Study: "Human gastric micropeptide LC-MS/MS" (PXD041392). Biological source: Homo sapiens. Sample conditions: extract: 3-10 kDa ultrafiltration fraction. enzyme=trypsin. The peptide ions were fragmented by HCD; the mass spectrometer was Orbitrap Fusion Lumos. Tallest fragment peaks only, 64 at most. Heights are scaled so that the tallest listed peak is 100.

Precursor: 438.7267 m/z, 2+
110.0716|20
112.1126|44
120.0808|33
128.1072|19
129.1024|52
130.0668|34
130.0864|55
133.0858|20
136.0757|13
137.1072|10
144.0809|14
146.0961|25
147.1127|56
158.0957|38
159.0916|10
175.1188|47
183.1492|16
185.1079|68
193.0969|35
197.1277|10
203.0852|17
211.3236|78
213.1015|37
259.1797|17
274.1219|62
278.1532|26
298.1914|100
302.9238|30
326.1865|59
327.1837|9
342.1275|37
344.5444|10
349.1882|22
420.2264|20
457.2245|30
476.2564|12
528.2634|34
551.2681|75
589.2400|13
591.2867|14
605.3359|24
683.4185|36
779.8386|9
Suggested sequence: [Delta:H(2)C(2)]-LWMAAMK
Reliability: 0.85
Alternative assignments: something unlisted (prob. 0.15)
Monoisotopic mass: 875.4398 Da
Error: -1.0 ppm
Matched intensity: 47%
Cleavages seen: 5 of 6
Protein match: Glutathione S-transferase omega-1 (GSTO1, P78417)
Residues: 201-207
Organism: Homo sapiens
Order not shown by the fragments: L1-W2
Assigned peaks:
a1: 112.11
y1-H2O: 129.10
y1-NH3: 130.09
y1: 147.11
Imm-W: 159.09
MAA internal: 274.12
y2: 278.15
a2: 298.19
b2: 326.19
y3: 349.19
y4: 420.23
b3: 457.22
b4: 528.26
y5: 551.27